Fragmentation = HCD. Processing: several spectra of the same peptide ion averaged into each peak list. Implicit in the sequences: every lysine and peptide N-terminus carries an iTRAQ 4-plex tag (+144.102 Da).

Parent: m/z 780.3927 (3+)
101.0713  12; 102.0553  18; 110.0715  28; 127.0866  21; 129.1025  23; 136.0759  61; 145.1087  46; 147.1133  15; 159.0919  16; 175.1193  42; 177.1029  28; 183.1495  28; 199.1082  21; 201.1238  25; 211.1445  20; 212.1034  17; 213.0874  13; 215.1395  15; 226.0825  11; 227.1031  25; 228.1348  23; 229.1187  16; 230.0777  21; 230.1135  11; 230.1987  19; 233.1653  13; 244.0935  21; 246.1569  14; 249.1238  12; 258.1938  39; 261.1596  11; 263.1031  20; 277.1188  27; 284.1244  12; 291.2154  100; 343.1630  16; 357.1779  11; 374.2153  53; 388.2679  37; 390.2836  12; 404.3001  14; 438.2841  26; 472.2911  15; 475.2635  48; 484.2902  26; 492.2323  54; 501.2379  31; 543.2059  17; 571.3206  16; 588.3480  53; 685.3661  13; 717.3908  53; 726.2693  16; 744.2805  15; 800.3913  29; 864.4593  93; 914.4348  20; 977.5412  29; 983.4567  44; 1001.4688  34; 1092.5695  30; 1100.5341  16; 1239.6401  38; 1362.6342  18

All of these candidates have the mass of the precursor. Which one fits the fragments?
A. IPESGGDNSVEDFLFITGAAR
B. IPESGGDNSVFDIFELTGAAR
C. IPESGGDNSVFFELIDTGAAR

Answer: B
Matched ions (b and y): 14 for A, 19 for B and 14 for C.

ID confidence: 99%
Peak identities:
102.0553: imm. E
145.1087: tag ion
175.1193: y1
199.1082: internal PE-28
201.1238: internal DI-28
212.1034: internal TGA-18
215.1395: internal LT
227.1031: internal PE
229.1187: internal DI
230.0777: internal DN
230.1135: internal TGA
230.1987: a1
233.1653: internal IF-28
246.1569: y2
249.1238: internal FE-28
258.1938: b1
261.1596: internal IF
263.1031: internal FD
277.1188: internal FE
374.2153: y4
475.2635: y5
484.2902: b3
543.2059: internal PESGGD
571.3206: b4
588.3480: y6
685.3661: b6
717.3908: y7
800.3913: b7
864.4593: y8
914.4348: b8
977.5412: y9
983.4567: b9-18
1001.4688: b9
1092.5695: y10
1100.5341: b10
1239.6401: y11
1362.6342: b12